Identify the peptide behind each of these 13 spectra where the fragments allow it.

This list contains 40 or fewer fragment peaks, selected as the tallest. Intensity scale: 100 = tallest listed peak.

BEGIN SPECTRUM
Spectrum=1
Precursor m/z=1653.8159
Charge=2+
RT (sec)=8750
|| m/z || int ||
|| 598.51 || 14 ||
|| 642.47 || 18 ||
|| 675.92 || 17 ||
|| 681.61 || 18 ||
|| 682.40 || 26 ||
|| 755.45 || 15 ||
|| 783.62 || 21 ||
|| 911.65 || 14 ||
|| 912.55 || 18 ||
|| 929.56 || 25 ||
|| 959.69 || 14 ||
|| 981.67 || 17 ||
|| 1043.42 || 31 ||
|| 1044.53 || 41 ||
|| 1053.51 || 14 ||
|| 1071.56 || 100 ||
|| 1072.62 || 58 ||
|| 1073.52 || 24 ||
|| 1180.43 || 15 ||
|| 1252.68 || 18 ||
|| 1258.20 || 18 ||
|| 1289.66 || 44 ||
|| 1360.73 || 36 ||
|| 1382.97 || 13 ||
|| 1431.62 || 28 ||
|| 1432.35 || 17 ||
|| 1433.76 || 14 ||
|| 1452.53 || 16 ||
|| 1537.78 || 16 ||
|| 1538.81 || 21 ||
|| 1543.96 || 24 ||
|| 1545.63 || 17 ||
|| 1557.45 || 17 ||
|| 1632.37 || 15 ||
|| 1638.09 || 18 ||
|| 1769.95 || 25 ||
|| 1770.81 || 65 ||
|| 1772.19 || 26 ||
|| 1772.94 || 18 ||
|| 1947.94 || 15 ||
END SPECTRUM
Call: [TMT6plex]-AGGGPTLQC[Carbamidomethyl]PPPSSPEIAASLEYDYETIR at M+1
ID confidence: very likely, 85%
Calculated monoisotopic mass: 3304.6125 Da | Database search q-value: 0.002 | Protein's organism: Mus musculus | Residues the ladder does not order: A1-L7, P10-S14, P15-E16, I17-E22, Y23-D24, Y25-R29
Peak labels: a6+ 642.47, y5+ 681.61, a7+ 755.45, b7+ 783.62, b8+ 911.65, y7+ 959.69, b9-H2O+ 1053.51, b9+ 1071.56, b9+ 13C 1072.62, y13+ 1543.96, y15+ 1769.95

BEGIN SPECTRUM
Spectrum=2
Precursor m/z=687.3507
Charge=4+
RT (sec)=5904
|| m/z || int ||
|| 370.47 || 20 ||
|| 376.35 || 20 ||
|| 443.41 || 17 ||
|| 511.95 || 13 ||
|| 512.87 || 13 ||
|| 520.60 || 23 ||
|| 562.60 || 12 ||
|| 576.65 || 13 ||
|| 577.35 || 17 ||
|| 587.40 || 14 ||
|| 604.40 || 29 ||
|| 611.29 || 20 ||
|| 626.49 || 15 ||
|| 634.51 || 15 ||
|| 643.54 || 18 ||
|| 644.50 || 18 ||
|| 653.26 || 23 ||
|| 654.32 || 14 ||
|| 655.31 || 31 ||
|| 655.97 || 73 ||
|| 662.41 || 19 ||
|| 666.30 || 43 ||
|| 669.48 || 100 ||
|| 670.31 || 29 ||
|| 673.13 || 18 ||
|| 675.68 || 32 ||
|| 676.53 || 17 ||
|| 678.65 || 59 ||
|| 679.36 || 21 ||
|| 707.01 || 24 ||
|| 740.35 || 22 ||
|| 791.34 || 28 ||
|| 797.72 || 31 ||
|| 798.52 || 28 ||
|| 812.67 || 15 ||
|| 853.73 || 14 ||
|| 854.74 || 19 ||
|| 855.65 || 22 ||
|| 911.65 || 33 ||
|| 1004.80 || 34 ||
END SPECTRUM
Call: [TMT6plex]-EDHQGENLDENLVPVAAAEGRPR at M+1
ID confidence: toss-up, 45%
Peak labels: b4++ 370.47, b3+ 611.29, b9++ 634.51, y13++ 675.68, y14++ 740.35, y15++ 797.72, b12++ 812.67

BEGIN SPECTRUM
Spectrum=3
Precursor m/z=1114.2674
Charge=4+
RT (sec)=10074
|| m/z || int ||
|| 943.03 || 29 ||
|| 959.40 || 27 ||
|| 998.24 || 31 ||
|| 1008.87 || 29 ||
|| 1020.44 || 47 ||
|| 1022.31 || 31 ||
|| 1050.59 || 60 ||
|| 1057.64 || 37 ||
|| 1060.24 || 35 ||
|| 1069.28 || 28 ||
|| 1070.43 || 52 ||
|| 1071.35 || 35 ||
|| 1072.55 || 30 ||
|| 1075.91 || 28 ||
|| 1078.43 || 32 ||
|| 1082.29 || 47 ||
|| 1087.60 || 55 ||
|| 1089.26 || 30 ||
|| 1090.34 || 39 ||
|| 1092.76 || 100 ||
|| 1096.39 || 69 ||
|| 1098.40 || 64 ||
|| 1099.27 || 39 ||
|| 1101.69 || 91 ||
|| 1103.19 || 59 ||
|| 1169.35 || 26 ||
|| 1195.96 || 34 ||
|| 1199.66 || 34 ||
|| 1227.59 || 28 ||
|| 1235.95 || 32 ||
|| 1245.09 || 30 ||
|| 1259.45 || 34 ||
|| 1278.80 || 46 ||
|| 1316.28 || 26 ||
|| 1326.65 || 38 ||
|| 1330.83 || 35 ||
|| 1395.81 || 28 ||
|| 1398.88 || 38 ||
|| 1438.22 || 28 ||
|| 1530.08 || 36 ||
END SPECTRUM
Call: [TMT6plex]-VNVEVSAEDLLTC[Carbamidomethyl]C[Carbamidomethyl]GIQC[Carbamidomethyl]GDGC[Carbamidomethyl]NGGYPSGAWSFWTK[TMT6plex] at M+1
ID confidence: toss-up, 50%
Peak labels: b8+ 1057.64, b21-H2O++ 1245.09, y10+ 1395.81, b11+ 1398.88, b26++ 1530.08

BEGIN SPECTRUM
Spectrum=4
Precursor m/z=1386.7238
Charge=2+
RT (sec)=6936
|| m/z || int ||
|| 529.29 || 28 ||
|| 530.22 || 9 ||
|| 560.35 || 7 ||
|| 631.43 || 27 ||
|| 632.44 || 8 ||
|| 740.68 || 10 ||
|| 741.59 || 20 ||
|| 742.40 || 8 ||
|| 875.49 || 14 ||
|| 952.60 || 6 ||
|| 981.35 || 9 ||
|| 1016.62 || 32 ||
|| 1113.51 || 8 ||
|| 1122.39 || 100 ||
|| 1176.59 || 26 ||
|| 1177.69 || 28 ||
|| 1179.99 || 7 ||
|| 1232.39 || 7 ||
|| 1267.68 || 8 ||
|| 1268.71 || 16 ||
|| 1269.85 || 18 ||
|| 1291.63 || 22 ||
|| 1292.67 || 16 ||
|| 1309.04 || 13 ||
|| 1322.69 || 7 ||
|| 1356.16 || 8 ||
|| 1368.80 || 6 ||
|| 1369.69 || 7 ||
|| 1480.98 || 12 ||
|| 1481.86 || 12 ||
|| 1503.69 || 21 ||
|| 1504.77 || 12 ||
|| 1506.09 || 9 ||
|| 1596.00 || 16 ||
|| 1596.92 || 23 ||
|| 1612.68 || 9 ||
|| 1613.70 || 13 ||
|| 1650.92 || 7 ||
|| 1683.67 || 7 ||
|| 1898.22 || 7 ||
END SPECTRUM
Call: [TMT6plex]-IADPDAVK[TMT6plex]PDDWDEDAPSK[TMT6plex] at M+1
ID confidence: near certain, 99%
Calculated monoisotopic mass: 2770.4270 Da | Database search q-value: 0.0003 | Protein's organism: Mus musculus | Residues the ladder does not order: I1-A2, P4-K8, P9-D10, W12-D13, E14-D15, P17-K19
Peak labels: b3+ 529.29, b3+ 13C 530.22, y3+ 560.35, y4+ 631.43, y4+ 13C 632.44, y6+ 875.49, y16++ 1122.39, y8+ 1176.59, y17++ 1179.99, b8+ 1268.71, y9+ 1291.63, y9+ 13C 1292.67, b10+ 1480.98, b10+ 13C 1481.86, y11+ 1503.69, y11+ 13C 1504.77, b11+ 1596.00

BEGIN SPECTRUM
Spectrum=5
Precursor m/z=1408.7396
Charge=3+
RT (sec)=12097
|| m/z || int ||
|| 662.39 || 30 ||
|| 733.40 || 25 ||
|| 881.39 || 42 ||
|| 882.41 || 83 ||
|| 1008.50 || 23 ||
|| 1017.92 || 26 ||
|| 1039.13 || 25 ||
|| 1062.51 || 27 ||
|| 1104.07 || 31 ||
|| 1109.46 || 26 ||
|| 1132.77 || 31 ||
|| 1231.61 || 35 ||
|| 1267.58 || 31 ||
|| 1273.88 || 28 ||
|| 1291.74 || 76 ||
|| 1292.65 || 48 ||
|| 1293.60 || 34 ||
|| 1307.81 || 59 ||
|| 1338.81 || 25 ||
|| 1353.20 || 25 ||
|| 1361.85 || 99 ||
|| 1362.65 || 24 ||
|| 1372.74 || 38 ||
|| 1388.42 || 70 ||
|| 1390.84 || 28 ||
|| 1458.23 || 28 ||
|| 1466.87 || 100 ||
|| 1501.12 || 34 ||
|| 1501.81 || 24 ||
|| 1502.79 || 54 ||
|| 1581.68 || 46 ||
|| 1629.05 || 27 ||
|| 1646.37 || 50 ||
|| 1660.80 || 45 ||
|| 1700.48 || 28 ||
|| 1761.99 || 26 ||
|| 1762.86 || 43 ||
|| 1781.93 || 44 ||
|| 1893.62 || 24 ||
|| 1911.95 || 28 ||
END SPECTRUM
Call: [TMT6plex]-GDFLASLENDIK[TMT6plex]PAFGTN[Deamidated]QEDYASYIMNGIIK[TMT6plex] at M+1
ID confidence: toss-up, 55%
Runners-up: [TMT6plex]-GDFLASLENDIK[TMT6plex]PAFGTNQEDYASYIMNGIIK[TMT6plex] at M+2 - long shot, 20%; [TMT6plex]-GDFLASLENDIK[TMT6plex]PAFGTNQ[Deamidated]EDYASYIMNGIIK[TMT6plex] at M+1 - long shot, 15%
A deamidated peptide is hard to tell from a heavier isotope of the unmodified one.
Protein's organism: Mus musculus
Peak labels for the first candidate: b4+ 662.39, b5+ 733.40, b12++ 881.39, y7+ 1017.92, b15++ 1039.13, b8+ 1062.51, b17-H2O++ or b17-NH3++ 1109.46, y20++ 1231.61, y9+ 1267.58, b10+ 1291.74, b10+ 13C 1292.65, y10+ 1338.81, b21++ 1361.85, y22-H2O++ or y22-NH3++ 1458.23, y22++ 1466.87, y11+ 1501.81, y24++ 1581.68, b26++ 1660.80, b12+ 1761.99, y30++ or b14-H2O+ 1911.95

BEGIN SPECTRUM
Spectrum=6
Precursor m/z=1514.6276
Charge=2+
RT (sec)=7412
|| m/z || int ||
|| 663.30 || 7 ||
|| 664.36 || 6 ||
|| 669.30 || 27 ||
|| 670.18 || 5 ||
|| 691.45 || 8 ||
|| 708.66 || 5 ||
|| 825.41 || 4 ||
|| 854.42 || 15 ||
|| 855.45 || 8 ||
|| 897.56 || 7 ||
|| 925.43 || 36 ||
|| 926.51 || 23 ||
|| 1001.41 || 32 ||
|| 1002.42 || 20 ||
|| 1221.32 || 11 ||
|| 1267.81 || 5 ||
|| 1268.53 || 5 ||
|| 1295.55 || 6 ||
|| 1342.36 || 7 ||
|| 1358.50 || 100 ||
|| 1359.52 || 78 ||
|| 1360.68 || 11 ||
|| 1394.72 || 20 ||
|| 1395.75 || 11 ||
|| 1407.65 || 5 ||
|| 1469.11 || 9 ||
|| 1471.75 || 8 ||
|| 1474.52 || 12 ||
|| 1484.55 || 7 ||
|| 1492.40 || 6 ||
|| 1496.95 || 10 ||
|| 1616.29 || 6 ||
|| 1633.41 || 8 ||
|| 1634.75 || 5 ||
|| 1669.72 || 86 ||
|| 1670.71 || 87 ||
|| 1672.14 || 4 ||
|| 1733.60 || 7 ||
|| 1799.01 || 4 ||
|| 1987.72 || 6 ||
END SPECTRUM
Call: [TMT6plex]-TSLC[Carbamidomethyl]YAPSWVC[Carbamidomethyl]DGANDC[Carbamidomethyl]GDYSDER at M+1
ID confidence: very likely, 85%
Calculated monoisotopic mass: 3026.2320 Da | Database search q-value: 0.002 | Protein's organism: Mus musculus | Residues the ladder does not order: T1-C4, P7-W9, C11-D12, G13-D16, C17-D19, Y20-R24
Peak labels: a4+ 663.30, y5+ 669.30, y5+ 13C 670.18, b4+ 691.45, b5+ 854.42, b5+ 13C 855.45, a6+ 897.56, b6+ 925.43, b6+ 13C 926.51, y8+ 1001.41, y8+ 13C 1002.42, b9+ 1295.55, y12+ 1358.50, y12+ 13C 1359.52, b10+ 1394.72, b10+ 13C 1395.75, y14+ 1633.41, b12+ 1669.72, b12+ 13C 1670.71, y17-H2O+ 1987.72

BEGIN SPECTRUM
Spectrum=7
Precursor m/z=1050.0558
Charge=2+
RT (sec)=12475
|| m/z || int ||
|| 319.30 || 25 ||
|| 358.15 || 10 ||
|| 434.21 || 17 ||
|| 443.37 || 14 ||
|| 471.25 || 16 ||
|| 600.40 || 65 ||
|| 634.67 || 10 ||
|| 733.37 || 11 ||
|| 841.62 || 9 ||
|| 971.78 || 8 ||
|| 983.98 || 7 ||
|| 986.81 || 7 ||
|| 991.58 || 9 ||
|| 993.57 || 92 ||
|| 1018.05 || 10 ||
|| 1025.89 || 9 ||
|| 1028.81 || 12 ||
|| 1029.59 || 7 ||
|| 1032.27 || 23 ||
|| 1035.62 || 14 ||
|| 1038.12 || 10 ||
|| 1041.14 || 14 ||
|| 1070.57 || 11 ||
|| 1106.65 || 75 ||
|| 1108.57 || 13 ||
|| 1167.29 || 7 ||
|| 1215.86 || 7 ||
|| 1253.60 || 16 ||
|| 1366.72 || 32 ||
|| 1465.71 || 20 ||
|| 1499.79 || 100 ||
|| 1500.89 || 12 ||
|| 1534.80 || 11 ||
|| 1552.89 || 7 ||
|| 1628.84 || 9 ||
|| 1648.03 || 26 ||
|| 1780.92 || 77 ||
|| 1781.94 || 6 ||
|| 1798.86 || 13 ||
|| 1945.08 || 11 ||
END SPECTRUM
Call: [TMT6plex]-AGLEPFFDFIVSIN[Deamidated]GSR
ID confidence: near certain, 99%
Calculated monoisotopic mass: 2098.0938 Da | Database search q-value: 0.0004 | Protein's organism: Mus musculus | Residues the ladder does not order: P5-F7, G15-R17
Peak labels: y3+ 319.30, b2+ 358.15, y4+ 434.21, a3+ 443.37, b3+ 471.25, b4+ 600.40, y7+ 733.37, b7+ 991.58, y9+ 993.57, parent-H2O++ 1041.14, b8+ 1106.65, y10+ 1108.57, b9+ 1253.60, b10+ 1366.72, b11+ 1465.71, y13+ 1499.79, y13+ 13C 1500.89, b12-H2O+ 1534.80, b12+ 1552.89, y14+ 1628.84, b13-H2O+ 1648.03, b14+ 1780.92, y16+ 1798.86

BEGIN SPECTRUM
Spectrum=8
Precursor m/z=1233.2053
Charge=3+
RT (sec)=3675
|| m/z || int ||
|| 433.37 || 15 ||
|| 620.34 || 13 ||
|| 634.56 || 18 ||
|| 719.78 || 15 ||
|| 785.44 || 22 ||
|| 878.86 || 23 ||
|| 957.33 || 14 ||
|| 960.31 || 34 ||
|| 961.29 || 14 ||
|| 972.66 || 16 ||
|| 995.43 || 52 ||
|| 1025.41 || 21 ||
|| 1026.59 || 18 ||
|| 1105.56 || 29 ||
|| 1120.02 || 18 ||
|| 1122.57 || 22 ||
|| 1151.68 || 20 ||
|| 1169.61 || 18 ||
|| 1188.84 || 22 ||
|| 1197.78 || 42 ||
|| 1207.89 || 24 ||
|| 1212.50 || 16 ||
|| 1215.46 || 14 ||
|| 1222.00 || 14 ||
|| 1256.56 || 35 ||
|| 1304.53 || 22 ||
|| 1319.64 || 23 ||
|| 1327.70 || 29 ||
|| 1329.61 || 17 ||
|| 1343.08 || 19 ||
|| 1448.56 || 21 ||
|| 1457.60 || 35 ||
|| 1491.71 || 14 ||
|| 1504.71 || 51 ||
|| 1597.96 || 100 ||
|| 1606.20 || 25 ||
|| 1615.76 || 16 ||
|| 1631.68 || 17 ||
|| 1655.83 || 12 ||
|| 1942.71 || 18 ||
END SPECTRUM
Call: [TMT6plex]-GGSGGSH[Oxidation]GGGSGFGGESGGSYGGGEEASGSGGGYGGGSGK[TMT6plex]
ID confidence: long shot, 30%
Peak labels: y2+ 433.37, y5+ 634.56, b7+ 785.44, y19++ 878.86, y20++ 960.31, y21-H2O++ or y21-NH3++ 995.43, y10+ or b11-H2O+ 1025.41, y12-H2O+ 1151.68, y12+ 1169.61, y26-H2O++ 1188.84, y26++ 1197.78, b27-H2O++ 1212.50, b27++ 1222.00, y13+ 1256.56, b14+ 1304.53, y14+ 1327.70, y33++ 1457.60

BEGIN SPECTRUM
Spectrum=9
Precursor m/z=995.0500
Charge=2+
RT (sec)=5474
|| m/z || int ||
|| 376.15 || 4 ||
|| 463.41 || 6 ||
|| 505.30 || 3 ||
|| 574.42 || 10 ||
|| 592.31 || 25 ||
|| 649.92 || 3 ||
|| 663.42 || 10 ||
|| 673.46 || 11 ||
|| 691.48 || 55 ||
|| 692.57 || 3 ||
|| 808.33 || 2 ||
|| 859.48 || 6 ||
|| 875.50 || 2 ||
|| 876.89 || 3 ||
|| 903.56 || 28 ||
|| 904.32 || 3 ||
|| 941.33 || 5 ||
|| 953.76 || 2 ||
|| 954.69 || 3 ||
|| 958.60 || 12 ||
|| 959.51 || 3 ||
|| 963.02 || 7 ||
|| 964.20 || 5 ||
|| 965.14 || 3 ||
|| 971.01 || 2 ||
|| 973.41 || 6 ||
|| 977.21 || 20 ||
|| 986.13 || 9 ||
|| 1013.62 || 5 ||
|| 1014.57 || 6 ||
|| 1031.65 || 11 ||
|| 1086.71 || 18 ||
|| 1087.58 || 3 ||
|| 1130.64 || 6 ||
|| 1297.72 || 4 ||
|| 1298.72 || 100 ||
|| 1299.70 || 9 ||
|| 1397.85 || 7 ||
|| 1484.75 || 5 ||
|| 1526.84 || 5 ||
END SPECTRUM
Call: [TMT6plex]-STSSVPAVQPDVESK[TMT6plex]
ID confidence: near certain, 99%
Calculated monoisotopic mass: 1988.0832 Da | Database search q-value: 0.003 | Protein's organism: Mus musculus | Residues the ladder does not order: S1-S3, S4-V5, P6-A7, P10-E13, S14-K15
Peak labels: y2+ 463.41, b3+ 505.30, y3-H2O+ or b4-H2O+ 574.42, y3+ or b4+ 592.31, y10++ 649.92, a5+ 663.42, b5-H2O+ or y4-H2O+ 673.46, y4+ or b5+ 691.48, b7+ 859.48, y6+ 903.56, b8+ 958.60, b8+ 13C 959.51, parent-H2O++ 986.13, y7-H2O+ 1013.62, y7-NH3+ 1014.57, y7+ 1031.65, b9+ 1086.71, b9+ 13C 1087.58, y8+ 1130.64, y10+ or b11+ 1298.72, y12+ 1484.75, b13+ 1526.84

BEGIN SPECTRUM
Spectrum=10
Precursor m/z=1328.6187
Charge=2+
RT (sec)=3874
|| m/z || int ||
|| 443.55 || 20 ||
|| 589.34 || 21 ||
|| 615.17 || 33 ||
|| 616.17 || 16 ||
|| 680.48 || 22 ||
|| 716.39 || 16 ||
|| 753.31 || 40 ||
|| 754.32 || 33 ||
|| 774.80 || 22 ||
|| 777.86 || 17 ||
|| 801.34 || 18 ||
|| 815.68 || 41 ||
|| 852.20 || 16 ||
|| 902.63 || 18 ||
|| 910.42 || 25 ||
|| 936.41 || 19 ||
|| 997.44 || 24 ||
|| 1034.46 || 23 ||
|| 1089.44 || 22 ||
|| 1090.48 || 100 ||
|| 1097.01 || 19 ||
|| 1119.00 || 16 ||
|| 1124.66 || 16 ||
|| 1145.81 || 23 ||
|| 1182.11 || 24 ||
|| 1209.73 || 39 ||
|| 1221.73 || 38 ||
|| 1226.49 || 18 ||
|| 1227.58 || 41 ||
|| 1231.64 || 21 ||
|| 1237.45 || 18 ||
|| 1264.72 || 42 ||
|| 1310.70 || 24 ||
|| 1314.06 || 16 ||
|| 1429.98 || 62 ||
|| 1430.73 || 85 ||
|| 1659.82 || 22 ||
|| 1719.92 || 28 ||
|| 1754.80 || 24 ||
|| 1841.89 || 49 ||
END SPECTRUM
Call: [TMT6plex]-TEEPESPESVDQTSPTPGDGNPR at M+1
ID confidence: likely, 70%
Runners-up: [TMT6plex]-TEEPESPESVDQ[Deamidated]TSPTPGDGNPR - long shot, 20%
A deamidated peptide is hard to tell from a heavier isotope of the unmodified one.
Protein's organism: Mus musculus
Peak labels for the first candidate: b3+ 589.34, y6+ 615.17, y6+ 13C 616.17, b6+ 902.63, y9+ 910.42, y10+ 997.44, y20++ 1034.46, y21-H2O++ 1089.44, y12+ 1226.49

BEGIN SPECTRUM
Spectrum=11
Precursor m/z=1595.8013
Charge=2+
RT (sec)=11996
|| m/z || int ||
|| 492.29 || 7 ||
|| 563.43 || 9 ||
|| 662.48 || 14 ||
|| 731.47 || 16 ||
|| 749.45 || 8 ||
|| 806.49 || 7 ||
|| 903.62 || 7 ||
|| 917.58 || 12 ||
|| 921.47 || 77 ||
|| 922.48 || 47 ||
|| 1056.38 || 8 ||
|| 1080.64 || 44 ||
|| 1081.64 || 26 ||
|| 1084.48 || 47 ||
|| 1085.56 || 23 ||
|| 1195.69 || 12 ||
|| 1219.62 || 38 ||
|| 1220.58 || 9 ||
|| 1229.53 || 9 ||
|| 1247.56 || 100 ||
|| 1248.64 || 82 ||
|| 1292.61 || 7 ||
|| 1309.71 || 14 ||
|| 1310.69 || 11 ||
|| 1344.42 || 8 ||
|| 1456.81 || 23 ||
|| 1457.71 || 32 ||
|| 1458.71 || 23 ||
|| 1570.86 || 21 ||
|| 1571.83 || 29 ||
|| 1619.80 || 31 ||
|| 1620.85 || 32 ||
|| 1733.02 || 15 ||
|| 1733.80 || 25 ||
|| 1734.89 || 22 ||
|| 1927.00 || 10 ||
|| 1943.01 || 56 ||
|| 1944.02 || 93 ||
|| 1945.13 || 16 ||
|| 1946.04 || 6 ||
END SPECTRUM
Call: [TMT6plex]-FDAVSGDYYPIIYFNDYWNLQK[TMT6plex] at M+1
ID confidence: near certain, 99%
Calculated monoisotopic mass: 3188.5901 Da | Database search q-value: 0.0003 | Protein's organism: Mus musculus | Residues the ladder does not order: F1-D2, P10-I11, N19-K22
Peak labels: b2+ 492.29, b3+ 563.43, b4+ 662.48, y4+ 731.47, b5+ 749.45, b6+ 806.49, b7-H2O+ 903.62, y5+ 917.58, b7+ 921.47, b7+ 13C 922.48, a8+ 1056.38, y6+ 1080.64, y6+ 13C 1081.64, b8+ 1084.48, b8+ 13C 1085.56, y7+ 1195.69, a9+ 1219.62, b9-H2O+ 1229.53, b9+ 1247.56, b9+ 13C 1248.64, y8-NH3+ 1292.61, y8+ 1309.71, y8+ 13C 1310.69, y9+ 1456.81, b11+ 1457.71, b11+ 13C 1458.71, b12+ 1570.86, y10+ 1619.80, y10+ 13C 1620.85, y11+ 1733.02, b13+ 1733.80, b13+ 13C 1734.89, y13+ 1943.01

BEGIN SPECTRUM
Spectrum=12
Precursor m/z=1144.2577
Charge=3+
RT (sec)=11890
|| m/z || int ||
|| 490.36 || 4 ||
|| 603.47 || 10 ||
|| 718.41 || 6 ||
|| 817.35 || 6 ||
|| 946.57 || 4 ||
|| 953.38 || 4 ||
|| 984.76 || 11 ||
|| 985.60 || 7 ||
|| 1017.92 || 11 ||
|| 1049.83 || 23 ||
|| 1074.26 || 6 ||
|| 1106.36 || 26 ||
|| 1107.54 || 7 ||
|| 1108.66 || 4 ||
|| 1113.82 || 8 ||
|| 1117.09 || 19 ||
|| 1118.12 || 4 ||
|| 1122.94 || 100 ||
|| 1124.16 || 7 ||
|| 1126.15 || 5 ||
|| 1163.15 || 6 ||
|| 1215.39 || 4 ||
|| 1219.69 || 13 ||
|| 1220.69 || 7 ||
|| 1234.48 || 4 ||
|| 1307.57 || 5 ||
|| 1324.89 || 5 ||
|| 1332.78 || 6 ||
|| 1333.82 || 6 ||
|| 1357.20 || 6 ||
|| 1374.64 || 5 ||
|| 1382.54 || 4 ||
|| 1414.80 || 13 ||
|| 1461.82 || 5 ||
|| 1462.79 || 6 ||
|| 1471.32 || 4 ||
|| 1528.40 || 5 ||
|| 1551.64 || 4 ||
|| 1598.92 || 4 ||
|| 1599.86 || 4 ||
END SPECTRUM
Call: [TMT6plex]-VLESINVQM[Oxidation]DEN[Deamidated]TLHEILC[Carbamidomethyl]EVDLNK[TMT6plex]
ID confidence: toss-up, 50%
Runners-up: [TMT6plex]-VLESINVQ[Deamidated]M[Oxidation]DENTLHEILC[Carbamidomethyl]EVDLNK[TMT6plex] - long shot, 20%; [TMT6plex]-VLESIN[Deamidated]VQM[Oxidation]DENTLHEILC[Carbamidomethyl]EVDLNK[TMT6plex] - long shot, 15%
The doubt is over which residue is modified.
Protein's organism: Mus musculus
Peak labels for the first candidate: y2+ 490.36, y3+ 603.47, y4+ 718.41, y5+ 817.35, y6+ 946.57, b7+ 984.76, b16++ 1049.83, y7+ or b17++ 1106.36, b18++ 1163.15, y8+ 1219.69, y8+ 13C 1220.69, b20++ 1307.57, y9+ 1332.78, y9+ 13C 1333.82, b21++ 1357.20, b10+ 1374.64, b22++ 1414.80, y10+ 1461.82, b23++ 1471.32, b24++ 1528.40, y24++ 1551.64, y11+ 1598.92, y11+ 13C 1599.86

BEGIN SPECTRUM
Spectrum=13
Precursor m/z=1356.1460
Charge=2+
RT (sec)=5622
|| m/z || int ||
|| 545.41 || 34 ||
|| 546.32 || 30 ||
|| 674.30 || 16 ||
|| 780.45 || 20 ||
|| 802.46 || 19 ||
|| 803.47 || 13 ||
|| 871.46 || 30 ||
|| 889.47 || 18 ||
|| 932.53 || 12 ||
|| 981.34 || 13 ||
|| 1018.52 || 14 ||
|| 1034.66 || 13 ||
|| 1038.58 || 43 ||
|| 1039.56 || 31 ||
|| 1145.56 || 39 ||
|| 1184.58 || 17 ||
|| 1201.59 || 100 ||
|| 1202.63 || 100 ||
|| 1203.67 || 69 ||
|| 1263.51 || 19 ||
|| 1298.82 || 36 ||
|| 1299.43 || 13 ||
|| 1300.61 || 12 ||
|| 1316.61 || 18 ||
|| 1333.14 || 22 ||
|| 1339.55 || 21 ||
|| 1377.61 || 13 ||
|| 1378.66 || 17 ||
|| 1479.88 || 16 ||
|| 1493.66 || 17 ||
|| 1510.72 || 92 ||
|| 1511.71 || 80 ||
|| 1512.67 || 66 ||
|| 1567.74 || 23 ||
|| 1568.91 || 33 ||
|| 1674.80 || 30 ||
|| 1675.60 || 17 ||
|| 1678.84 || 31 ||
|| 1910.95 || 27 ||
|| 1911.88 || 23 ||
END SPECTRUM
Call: [TMT6plex]-SIDEQSQQSYDYGGSGGPYSK[TMT6plex]
ID confidence: near certain, 99%
Calculated monoisotopic mass: 2710.2764 Da | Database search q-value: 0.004 | Protein's organism: Mus musculus | Residues the ladder does not order: S1-D3, G14-G16, G17-K21
Peak labels: b3+ 545.41, b4+ 674.30, y5+ 780.45, b5+ 802.46, b5+ 13C 803.47, b6-H2O+ 871.46, b6+ 889.47, y8+ 981.34, y9+ 1038.58, y9+ 13C 1039.56, b8+ 1145.56, y10-NH3+ 1184.58, y10+ 1201.59, y11+ 1316.61, b10-H2O+ 1377.61, b10-NH3+ 1378.66, y12+ 1479.88, b11-NH3+ 1493.66, b11+ 1510.72, b11+ 13C 1511.71

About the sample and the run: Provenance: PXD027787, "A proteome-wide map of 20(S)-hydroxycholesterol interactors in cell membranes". The sample is from Mus musculus. Enzyme: trypsin. Fragmentation = CID. Fragment masses are of low resolution, good to about 0.5 m/z.